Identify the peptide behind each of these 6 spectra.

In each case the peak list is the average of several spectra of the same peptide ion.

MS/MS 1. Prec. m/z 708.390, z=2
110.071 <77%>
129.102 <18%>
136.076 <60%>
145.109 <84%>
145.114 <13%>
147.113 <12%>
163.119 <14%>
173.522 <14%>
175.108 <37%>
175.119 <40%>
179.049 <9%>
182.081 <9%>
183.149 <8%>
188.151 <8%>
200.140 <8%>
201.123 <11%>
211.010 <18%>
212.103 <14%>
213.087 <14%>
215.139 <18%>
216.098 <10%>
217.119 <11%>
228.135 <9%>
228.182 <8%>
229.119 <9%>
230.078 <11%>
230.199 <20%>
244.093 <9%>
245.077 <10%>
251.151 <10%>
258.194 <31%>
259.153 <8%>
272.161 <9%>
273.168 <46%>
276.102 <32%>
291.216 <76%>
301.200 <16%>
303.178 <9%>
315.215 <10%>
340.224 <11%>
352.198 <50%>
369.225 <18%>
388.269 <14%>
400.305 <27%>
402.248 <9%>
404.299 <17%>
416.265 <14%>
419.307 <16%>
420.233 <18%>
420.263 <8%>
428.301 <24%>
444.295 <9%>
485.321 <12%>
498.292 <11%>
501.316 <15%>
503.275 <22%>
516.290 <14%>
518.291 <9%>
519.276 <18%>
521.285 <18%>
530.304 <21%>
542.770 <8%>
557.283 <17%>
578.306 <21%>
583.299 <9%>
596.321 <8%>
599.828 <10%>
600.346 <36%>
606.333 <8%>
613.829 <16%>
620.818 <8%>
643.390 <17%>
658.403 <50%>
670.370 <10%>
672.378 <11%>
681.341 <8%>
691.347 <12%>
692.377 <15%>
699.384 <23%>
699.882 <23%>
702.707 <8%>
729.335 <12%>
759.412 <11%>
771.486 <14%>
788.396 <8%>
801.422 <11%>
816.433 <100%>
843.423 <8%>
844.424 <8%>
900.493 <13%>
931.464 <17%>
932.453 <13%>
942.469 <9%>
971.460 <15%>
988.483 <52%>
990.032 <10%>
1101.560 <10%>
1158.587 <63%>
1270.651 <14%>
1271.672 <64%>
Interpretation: (itraq4)-LGLGDGSGVLNNR
Confidence in the match: confident, 99%
Peak labels: 175.119 y_1 +R; 516.290 y_4 +LNN; 672.378 y_6 +GV; 759.412 y_7 +S; 816.433 y_8 +G; 931.464 y_9 +D; 988.483 y_10 +G; 1101.560 y_11 +L; 1158.587 y_12 +G; 258.194 b_1 +(itraq4)-L; 315.215 b_2 +G; 428.301 b_3 +L; 485.321 b_4 +G; 600.346 b_5 +D; 801.422 b_8 +GSG; 900.493 b_9 +V; 971.460 y_10-NH3; 542.770 y_11-NH3²⁺; 230.199 a_1; 400.305 a_3; 699.384 prec-H2O²⁺; 699.882 prec-NH3²⁺; 228.135 internal GLG; 230.078 internal GDG; 145.109 intact tag; 932.453 y_9 M+1

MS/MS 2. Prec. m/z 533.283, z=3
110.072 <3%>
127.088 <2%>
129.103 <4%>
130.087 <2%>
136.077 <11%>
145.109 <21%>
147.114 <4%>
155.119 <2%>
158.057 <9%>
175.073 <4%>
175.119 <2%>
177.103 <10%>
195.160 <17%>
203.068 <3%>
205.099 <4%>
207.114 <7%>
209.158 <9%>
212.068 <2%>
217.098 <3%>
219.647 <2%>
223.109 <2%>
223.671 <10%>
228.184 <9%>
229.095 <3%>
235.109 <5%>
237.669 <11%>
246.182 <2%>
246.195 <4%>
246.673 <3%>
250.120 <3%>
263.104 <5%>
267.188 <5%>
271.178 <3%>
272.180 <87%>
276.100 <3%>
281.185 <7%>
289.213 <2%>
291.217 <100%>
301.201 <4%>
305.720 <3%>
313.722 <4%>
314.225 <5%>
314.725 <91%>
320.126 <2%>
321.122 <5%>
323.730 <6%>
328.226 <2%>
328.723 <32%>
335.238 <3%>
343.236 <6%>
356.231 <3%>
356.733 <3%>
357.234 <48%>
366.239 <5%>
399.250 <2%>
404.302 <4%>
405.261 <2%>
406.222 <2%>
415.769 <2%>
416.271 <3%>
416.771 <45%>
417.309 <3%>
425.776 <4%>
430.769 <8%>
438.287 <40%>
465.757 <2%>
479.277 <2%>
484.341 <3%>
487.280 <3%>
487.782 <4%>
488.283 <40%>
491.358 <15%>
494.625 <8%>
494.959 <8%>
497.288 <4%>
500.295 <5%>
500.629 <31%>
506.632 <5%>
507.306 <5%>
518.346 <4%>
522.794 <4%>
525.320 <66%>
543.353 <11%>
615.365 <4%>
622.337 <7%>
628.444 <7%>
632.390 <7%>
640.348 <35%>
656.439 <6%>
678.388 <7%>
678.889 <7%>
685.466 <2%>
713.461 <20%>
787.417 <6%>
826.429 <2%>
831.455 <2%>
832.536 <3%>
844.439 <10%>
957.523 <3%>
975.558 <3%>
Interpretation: (itraq4)-K(itraq4)GS(ph)LGFDSFK(itraq4)
Confidence in the match: confident, 99%
Peak labels: 291.217 y_1 +K(itraq4); 438.287 y_2 +F; 219.647 y_2²⁺; 525.320 y_3 +S; 640.348 y_4 +D; 787.417 y_5 +F; 844.439 y_6 +G; 957.523 y_7 +L; 417.309 b_1 +(itraq4)-K(itraq4); 209.158 b_1²⁺; 237.669 b_2²⁺ +G; 406.222 b_5²⁺ +S(ph)LG; 507.306 y_3-H2O; 622.337 y_4-H2O; 826.429 y_6-H2O; 543.353 b_3-H3PO4; 272.180 b_3-H3PO4²⁺; 656.439 b_4-H3PO4; 328.723 b_4-H3PO4²⁺; 713.461 b_5-H3PO4; 357.234 b_5-H3PO4²⁺; 430.769 b_6-H3PO4²⁺; 975.558 b_7-H3PO4; 488.283 b_7-H3PO4²⁺; 500.629 prec-H3PO4³⁺; 175.073 internal DS-CO; 177.103 internal GF-CO; 203.068 internal DS; 205.099 internal GF; 207.114 internal SF-CO; 217.098 internal SF-H2O; 235.109 internal SF; 263.104 internal FD; 320.126 internal GFD; 145.109 intact tag

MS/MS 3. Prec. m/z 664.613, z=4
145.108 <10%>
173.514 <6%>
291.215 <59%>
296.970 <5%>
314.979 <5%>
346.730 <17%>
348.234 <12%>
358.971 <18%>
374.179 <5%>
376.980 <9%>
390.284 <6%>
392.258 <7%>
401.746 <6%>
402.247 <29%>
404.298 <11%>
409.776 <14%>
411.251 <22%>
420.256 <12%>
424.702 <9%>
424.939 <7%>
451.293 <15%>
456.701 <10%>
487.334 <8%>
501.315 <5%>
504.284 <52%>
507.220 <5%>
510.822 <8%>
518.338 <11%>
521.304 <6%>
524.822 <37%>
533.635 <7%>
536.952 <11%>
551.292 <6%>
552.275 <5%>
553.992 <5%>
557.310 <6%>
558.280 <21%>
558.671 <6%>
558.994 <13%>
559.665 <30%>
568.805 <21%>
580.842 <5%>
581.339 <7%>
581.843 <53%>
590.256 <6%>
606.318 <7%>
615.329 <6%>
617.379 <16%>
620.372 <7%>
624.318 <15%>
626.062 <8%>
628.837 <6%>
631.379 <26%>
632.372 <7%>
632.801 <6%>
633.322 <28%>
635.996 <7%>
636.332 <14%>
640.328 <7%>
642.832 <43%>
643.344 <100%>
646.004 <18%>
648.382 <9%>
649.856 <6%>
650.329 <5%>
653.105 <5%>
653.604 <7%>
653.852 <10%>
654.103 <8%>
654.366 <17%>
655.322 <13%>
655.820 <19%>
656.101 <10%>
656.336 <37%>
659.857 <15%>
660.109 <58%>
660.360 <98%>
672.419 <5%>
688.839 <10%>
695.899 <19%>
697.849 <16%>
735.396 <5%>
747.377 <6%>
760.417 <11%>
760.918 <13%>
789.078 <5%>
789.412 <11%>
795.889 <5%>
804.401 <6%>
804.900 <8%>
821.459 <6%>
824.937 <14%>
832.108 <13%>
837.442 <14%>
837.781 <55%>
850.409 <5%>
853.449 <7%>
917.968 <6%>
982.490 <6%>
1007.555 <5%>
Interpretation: (itraq4)-K(itraq4)K(itraq4)ETENVEEEGEEK(itraq4)EK(itraq4)
Confidence in the match: confident, 99%
Peak labels: 291.215 y_1 +K(itraq4); 420.256 y_2 +E; 346.730 y_3²⁺ +K(itraq4); 411.251 y_4²⁺ +E; 1007.555 y_6 +GE; 504.284 y_6²⁺; 568.805 y_7²⁺ +E; 633.322 y_8²⁺ +E; 697.849 y_9²⁺ +E; 747.377 y_10²⁺ +V; 804.401 y_11²⁺ +N; 409.776 b_3²⁺ +(itraq4)-K(itraq4)K(itraq4)E; 524.822 b_5²⁺ +TE; 581.843 b_6²⁺ +N; 631.379 b_7²⁺ +V; 695.899 b_8²⁺ +E; 760.417 b_9²⁺ +E; 824.937 b_10²⁺ +E; 853.449 b_11²⁺ +G; 917.968 b_12²⁺ +E; 982.490 b_13²⁺ +E; 655.322 b_13³⁺; 789.078 b_15³⁺ +K(itraq4)E; 402.247 y_2-H2O; 624.318 y_8-H2O²⁺; 688.839 y_9-H2O²⁺; 795.889 y_11-NH3²⁺; 451.293 b_4-H2O²⁺; 660.109 prec-H2O⁴⁺; 660.360 prec-NH3⁴⁺; 145.108 intact tag; 760.918 b_9²⁺ M+1; 789.412 b_15³⁺ M+1; 804.900 y_11²⁺ M+1

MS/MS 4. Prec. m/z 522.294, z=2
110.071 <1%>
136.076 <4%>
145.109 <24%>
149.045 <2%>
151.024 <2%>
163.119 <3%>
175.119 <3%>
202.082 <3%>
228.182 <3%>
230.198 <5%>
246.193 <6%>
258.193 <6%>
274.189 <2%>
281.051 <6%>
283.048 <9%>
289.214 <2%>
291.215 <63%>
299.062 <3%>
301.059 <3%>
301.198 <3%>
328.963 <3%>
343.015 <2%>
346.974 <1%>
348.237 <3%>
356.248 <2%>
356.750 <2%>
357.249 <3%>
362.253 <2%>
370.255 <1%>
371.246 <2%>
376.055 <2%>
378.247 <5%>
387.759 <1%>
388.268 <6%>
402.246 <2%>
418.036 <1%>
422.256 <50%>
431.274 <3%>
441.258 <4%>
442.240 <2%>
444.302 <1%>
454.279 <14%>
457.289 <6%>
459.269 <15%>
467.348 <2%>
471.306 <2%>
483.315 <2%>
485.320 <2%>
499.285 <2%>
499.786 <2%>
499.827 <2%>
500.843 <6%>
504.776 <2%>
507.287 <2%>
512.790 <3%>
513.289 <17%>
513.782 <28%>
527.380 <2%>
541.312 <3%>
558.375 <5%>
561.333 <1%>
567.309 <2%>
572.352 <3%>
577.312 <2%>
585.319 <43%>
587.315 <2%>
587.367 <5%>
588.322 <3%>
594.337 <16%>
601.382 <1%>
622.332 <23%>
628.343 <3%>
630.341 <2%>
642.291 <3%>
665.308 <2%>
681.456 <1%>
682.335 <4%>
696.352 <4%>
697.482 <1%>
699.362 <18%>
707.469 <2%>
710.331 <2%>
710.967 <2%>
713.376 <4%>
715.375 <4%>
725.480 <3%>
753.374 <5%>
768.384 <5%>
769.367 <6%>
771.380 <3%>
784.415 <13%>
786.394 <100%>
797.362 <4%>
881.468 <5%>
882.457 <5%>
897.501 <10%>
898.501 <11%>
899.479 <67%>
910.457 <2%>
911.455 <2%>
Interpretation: (itraq4)-IGSGYMK(itraq4)
Confidence in the match: fairly confident, 95%
Peak labels: 291.215 y_1 +K(itraq4); 422.256 y_2 +M; 585.319 y_3 +Y; 786.394 y_6 +GSG; 258.193 b_1 +(itraq4)-I; 402.246 b_3 +GS; 459.269 b_4 +G; 622.332 b_5 +Y; 753.374 b_6 +M; 274.189 y_1-NH3; 567.309 y_3-H2O; 768.384 y_6-H2O; 769.367 y_6-NH3; 441.258 b_4-H2O; 230.198 a_1; 431.274 a_4; 594.337 a_5; 513.289 prec-H2O²⁺; 513.782 prec-NH3²⁺; 202.082 internal GSG; 136.076 immonium Y; 145.109 intact tag

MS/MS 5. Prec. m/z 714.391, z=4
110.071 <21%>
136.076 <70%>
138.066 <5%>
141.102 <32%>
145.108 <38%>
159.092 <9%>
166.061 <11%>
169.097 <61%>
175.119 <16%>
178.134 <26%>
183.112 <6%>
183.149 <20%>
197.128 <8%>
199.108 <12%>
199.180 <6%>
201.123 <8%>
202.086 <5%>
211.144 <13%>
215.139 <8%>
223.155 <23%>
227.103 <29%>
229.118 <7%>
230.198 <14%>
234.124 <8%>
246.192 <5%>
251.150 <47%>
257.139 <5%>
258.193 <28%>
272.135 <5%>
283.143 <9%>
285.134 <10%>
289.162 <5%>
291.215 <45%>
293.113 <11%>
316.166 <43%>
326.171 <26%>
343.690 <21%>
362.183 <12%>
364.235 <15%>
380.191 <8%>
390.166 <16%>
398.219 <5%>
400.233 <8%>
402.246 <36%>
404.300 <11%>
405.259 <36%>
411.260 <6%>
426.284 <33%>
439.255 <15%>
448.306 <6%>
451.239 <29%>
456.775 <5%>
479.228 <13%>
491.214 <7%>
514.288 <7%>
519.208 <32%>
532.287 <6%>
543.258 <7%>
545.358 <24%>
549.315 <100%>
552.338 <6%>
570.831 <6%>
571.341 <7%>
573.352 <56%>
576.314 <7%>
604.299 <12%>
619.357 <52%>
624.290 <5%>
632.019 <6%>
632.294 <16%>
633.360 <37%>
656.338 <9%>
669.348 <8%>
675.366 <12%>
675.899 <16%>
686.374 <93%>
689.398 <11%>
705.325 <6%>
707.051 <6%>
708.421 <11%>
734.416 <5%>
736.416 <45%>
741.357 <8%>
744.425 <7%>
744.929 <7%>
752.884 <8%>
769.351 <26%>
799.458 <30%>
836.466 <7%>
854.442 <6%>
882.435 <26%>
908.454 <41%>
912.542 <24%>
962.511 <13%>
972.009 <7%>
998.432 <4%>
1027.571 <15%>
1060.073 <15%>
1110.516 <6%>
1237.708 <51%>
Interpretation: (itraq4)-IPAFYPEYEIHLPIDILHFINR
Confidence in the match: confident, 99%
Peak labels: 175.119 y_1 +R; 289.162 y_2 +N; 402.246 y_3 +I; 549.315 y_4 +F; 686.374 y_5 +H; 343.690 y_5²⁺; 799.458 y_6 +L; 400.233 y_6²⁺; 912.542 y_7 +I; 456.775 y_7²⁺; 1027.571 y_8 +D; 514.288 y_8²⁺; 570.831 y_9²⁺ +I; 1237.708 y_10 +P; 619.357 y_10²⁺; 675.899 y_11²⁺ +L; 744.425 y_12²⁺ +H; 1060.073 y_17²⁺; 707.051 y_17³⁺; 258.193 b_1 +(itraq4)-I; 426.284 b_3 +PA; 573.352 b_4 +F; 736.416 b_5 +Y; 962.511 b_7 +PE; 752.884 b_11²⁺; 972.009 b_15²⁺; 272.135 y_2-NH3; 532.287 y_4-NH3; 669.348 y_5-NH3; 230.198 a_1; 545.358 a_4; 708.421 a_5; 141.102 internal PA-CO; 169.097 internal PA; 183.149 internal LP-CO; 199.108 internal PE-CO; 201.123 internal ID-CO; 211.144 internal LP; 223.155 internal IH-CO; 227.103 internal PE; 229.118 internal ID; 251.150 internal IH; 257.139 internal HF-CO; 285.134 internal HF; 293.113 internal EY; 316.166 internal PAF; 326.171 internal PID; 362.183 internal EIH-H2O; 364.235 internal IHL; 380.191 internal EIH; 390.166 internal YPE; 398.219 internal LHF; 439.255 internal LPID; 479.228 internal PAFY; 519.208 internal PEYE; 543.258 internal YEIH; 552.338 internal PIDIL; 632.294 internal PEYEI; 689.398 internal PIDILH; 705.325 internal PAFYPE; 769.351 internal PEYEIH; 110.071 immonium H; 136.076 immonium Y; 145.108 intact tag; 571.341 y_9²⁺ M+1; 744.929 y_12²⁺ M+1

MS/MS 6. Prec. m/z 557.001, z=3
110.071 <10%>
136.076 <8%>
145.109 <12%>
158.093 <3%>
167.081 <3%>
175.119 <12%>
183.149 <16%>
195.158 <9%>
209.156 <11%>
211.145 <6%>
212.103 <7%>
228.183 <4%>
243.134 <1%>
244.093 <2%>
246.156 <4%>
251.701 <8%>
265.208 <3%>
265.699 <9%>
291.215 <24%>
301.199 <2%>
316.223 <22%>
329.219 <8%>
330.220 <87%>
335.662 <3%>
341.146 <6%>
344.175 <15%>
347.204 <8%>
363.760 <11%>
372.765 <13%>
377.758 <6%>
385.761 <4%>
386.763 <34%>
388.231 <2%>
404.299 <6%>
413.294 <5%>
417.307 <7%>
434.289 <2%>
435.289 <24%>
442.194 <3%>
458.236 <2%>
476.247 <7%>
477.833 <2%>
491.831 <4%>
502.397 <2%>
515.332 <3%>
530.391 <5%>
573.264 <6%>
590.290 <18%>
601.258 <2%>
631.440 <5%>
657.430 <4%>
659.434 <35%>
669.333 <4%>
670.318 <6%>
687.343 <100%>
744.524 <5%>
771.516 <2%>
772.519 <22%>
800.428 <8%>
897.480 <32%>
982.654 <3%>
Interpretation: (itraq4)-K(itraq4)IEIPLPNETAR
Confidence in the match: confident, 99%
Peak labels: 175.119 y_1 +R; 246.156 y_2 +A; 347.204 y_3 +T; 476.247 y_4 +E; 590.290 y_5 +N; 687.343 y_6 +P; 344.175 y_6²⁺; 800.428 y_7 +L; 897.480 y_8 +P; 417.307 b_1 +(itraq4)-K(itraq4); 209.156 b_1²⁺; 530.391 b_2 +I; 265.699 b_2²⁺; 659.434 b_3 +E; 330.220 b_3²⁺; 772.519 b_4 +I; 386.763 b_4²⁺; 435.289 b_5²⁺ +P; 982.654 b_6 +L; 491.831 b_6²⁺; 158.093 y_1-NH3; 458.236 y_4-H2O; 573.264 y_5-NH3; 669.333 y_6-H2O; 670.318 y_6-NH3; 335.662 y_6-NH3²⁺; 377.758 b_4-H2O²⁺; 502.397 a_2; 631.440 a_3; 744.524 a_4; 183.149 internal IP-CO; 211.145 internal IP; 212.103 internal PN; 243.134 internal IE; 244.093 internal NE; 341.146 internal PNE; 442.194 internal PNET; 145.109 intact tag

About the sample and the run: The sample originates from Plasmodium falciparum. The data were collected using HCD fragmentation.